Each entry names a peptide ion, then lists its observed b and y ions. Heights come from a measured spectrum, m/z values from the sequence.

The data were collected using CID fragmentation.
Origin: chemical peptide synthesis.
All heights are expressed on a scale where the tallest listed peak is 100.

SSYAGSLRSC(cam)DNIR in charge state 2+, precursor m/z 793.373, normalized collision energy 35
288.203 3 y2
338.135 3 b3
402.246 54 y3
409.172 1 b4
455.225 1 b9^2
460.722 1 y7^2
517.273 7 y4
535.240 1 b10^2
560.780 3 y9^2
589.291 3 y10^2
592.754 2 b11^2
624.809 5 y11^2
649.775 4 b12^2
677.304 6 y5
706.341 5 y12^2
749.857 9 y13^2
764.336 20 y6
822.410 6 b8
909.442 3 b9
1069.473 3 b10
1184.500 100 b11
1298.543 13 b12
1411.627 11 b13

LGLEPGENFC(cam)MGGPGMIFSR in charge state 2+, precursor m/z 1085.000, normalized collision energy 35
409.219 3 y3
522.303 3 y4
696.356 1 b7
807.418 6 y7
864.440 5 y8
878.884 100 y16^2
921.461 9 y9
943.405 4 y17^2
957.468 2 b9
1052.502 6 y10
1117.498 1 b10
1212.532 6 y11
1248.539 3 b11
1305.560 2 b12
1359.601 4 y12
1362.582 2 b13
1473.644 5 y13
1647.696 2 b16
1756.760 11 y16
1760.781 3 b17

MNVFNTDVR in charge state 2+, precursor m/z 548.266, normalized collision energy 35
175.119 3 y1
246.091 47 b2
274.187 33 y2
345.159 38 b3
389.214 8 y3
425.725 4 y7^2
482.746 5 y8^2
490.262 13 y4
492.228 9 b4
604.305 41 y5
606.270 5 b5
707.318 2 b6
751.373 100 y6
822.345 21 b7
850.442 51 y7
921.413 2 b8
964.485 10 y8

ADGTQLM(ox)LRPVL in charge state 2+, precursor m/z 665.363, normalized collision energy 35
231.170 5 y2
328.223 42 y3
345.140 3 b4
473.199 5 b5
484.324 45 y4
493.297 7 y8^2
501.755 8 b9^2
543.821 13 y9^2
550.282 12 b10^2
572.331 10 y10^2
586.283 18 b6
597.408 38 y5
599.816 68 b11^2
629.845 17 y11^2
733.319 10 b7
744.444 35 y6
846.403 18 b8
857.528 28 y7
985.586 22 y8
1002.504 100 b9
1099.556 3 b10

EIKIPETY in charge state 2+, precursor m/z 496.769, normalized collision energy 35
182.081 16 y1
242.660 2 b4^2
243.134 55 b2
283.129 6 y2
355.708 9 b6^2
375.705 1 y6^2
406.232 10 b7^2
484.313 13 b4
509.224 7 y4
710.408 7 b6
750.403 100 y6
811.456 25 b7

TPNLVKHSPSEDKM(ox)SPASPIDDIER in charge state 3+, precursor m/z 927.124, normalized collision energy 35
313.151 4 b3
327.203 4 b6^2
417.246 22 y3
426.235 11 b4
429.222 4 y7^2
508.256 5 y9^2
525.303 20 b5
532.273 40 y4
556.783 4 y10^2
595.812 5 b11^2
600.299 7 y11^2
647.299 9 y5
653.398 31 b6
673.816 4 y12^2
717.373 40 b13^2
737.864 53 y13^2
760.384 4 y6
790.457 11 b7
795.377 25 y14^2
834.406 47 b15^2
857.436 62 y7
859.899 7 y15^2
877.489 22 b8
903.415 9 y16^2
918.451 25 b17^2
944.468 25 y8
951.941 29 y17^2
961.967 11 b18^2
974.542 2 b9
995.457 40 y18^2
1010.494 2 b19^2
1015.505 16 y9
1061.574 4 b10
1063.987 80 y19^2
1067.036 7 b20^2
1112.558 100 y10
1124.549 31 b21^2
1128.034 47 y20^2
1177.568 20 y21^2
1182.063 20 b22^2
1190.616 15 b11
1199.590 58 y11
1234.110 16 y22^2
1238.605 5 b23^2
1291.132 9 y23^2
1303.126 9 b24^2
1305.643 27 b12
1346.626 22 y12
1433.738 7 b13
1474.721 7 y13

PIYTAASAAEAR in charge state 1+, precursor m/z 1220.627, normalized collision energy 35
374.207 26 b3
375.199 4 y3
446.236 14 y4
475.255 49 b4
517.273 33 y5
546.292 43 b5
604.305 31 y6
617.329 100 b6
675.342 44 y7
704.361 43 b7
746.379 77 y8
775.398 43 b8
846.436 64 b9
847.427 62 y9
975.478 85 b10
1010.490 74 y10
1046.515 77 b11
1123.574 26 y11

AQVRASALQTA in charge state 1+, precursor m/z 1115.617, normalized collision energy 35
455.272 11 b4
526.310 3 b5
613.342 4 b6
661.352 1 y7
684.379 5 b7
797.463 8 b8
817.453 6 y8
916.521 9 y9
925.521 14 b9
1026.569 24 b10
1044.580 100 y10

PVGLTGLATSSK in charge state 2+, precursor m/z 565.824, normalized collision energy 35
197.128 13 b2
234.145 2 y2
254.150 13 b3
321.177 3 y3
367.234 14 b4
382.711 2 y8^2
422.225 7 y4
439.253 1 y9^2
468.282 11 b5
493.262 11 y5
517.298 7 y11^2
525.303 3 b6
606.346 7 y6
638.387 5 b7
663.367 34 y7
709.424 5 b8
764.415 64 y8
810.472 2 b9
877.499 7 y9
934.520 100 y10
984.536 2 b11
1033.589 10 y11

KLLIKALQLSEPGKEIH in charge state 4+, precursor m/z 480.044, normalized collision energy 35
156.077 4 y1
199.605 2 y3^2
227.462 1 y6^3
242.186 2 b2
269.161 7 y2
340.690 44 y6^2
341.243 21 b9^3
355.270 1 b3
379.868 1 y10^3
390.789 2 b7^2
398.203 1 y3
441.242 1 y12^3
448.727 3 y8^2
468.354 5 b4
483.940 2 y13^3
505.269 8 y9^2
511.360 1 b9^2
521.635 5 y14^3
526.298 2 y4
550.338 7 b15^3
554.876 3 b10^2
559.330 51 y15^3
569.299 6 y10^2
583.320 3 y5
588.033 5 b16^3
596.449 2 b5
597.024 100 y16^3
619.398 14 b11^2
625.841 3 y11^2
661.359 6 y12^2
667.487 2 b6
680.373 9 y6
696.435 2 b13^2
725.407 6 y13^2
780.571 2 b7
781.949 2 y14^2
896.447 1 y8

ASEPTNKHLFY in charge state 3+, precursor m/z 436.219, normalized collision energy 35
159.076 8 b2
182.081 7 y1
288.119 2 b3
329.150 4 y2
461.743 1 y7^2
489.754 5 b9^2
510.269 100 y8^2
563.288 16 b10^2
574.790 87 y9^2
600.262 1 b6
618.306 61 y10^2

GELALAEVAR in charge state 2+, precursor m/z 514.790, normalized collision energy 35
175.119 9 y1
187.071 8 b2
246.156 17 y2
300.155 23 b3
329.698 2 y6^2
345.224 17 y3
365.216 1 y7^2
371.193 30 b4
421.758 33 y8^2
474.267 45 y4
484.277 67 b5
486.280 18 y9^2
545.304 100 y5
555.314 34 b6
658.388 66 y6
684.356 16 b7
729.425 41 y7
783.425 21 b8
842.509 15 y8
854.462 17 b9

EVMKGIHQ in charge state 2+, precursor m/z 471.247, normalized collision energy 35
147.076 35 y1
227.624 13 y4^2
229.118 19 b2
284.135 45 y2
291.672 10 y5^2
357.192 39 y6^2
360.159 6 b3
397.219 55 y3
398.213 58 b7^2
406.726 55 y7^2
454.241 100 y4
488.254 3 b4
545.275 3 b5
582.336 39 y5
658.359 23 b6
713.376 68 y6
795.418 81 b7
812.445 6 y7